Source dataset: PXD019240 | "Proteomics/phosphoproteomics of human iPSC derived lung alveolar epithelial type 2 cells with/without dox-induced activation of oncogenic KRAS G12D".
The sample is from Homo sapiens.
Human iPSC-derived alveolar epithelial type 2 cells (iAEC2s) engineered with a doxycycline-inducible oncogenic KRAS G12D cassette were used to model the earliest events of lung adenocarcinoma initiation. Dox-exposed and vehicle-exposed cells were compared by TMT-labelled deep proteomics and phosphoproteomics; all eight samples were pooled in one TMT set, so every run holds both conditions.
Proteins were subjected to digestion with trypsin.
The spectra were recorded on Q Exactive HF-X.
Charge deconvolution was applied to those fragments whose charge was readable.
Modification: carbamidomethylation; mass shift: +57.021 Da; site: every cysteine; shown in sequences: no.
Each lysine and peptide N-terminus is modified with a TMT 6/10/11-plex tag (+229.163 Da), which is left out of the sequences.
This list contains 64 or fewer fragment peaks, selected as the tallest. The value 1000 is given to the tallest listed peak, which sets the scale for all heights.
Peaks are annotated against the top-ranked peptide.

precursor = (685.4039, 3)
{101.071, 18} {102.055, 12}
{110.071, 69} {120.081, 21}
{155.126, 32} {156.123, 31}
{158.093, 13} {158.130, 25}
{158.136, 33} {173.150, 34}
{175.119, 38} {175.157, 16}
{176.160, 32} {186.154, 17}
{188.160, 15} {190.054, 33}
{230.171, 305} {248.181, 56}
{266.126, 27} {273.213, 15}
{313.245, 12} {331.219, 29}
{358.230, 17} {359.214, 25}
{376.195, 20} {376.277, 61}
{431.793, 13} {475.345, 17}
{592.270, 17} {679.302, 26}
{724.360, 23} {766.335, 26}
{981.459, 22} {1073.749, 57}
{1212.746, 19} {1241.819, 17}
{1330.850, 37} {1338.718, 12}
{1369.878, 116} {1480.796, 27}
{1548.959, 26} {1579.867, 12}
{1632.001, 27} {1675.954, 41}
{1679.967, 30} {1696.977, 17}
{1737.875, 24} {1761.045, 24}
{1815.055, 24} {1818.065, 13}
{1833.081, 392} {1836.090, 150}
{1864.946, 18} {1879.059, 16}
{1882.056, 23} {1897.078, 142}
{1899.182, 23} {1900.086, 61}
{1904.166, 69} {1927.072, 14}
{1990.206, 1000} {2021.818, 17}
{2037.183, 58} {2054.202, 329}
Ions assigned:
101.07	immonium Q
110.07	immonium H
230.17	cleaved tag
358.23	b1
376.28	y1
475.35	y2
724.36	b4
981.46	b7
1073.75	y6
1330.85	y9
1338.72	b8
1480.80	b10
1579.87	b11
1679.97	y12-NH3
1696.98	y12
2054.20	p
Leading candidate: QNHDAADKAAVVK
Reliability: very likely
Elemental formula: C81[13C]12H155N22[15N]3O26 | Species: Homo sapiens | Peptide ends: one end was not made by the enzyme | Order taken from the database: N2-D4, A5-D7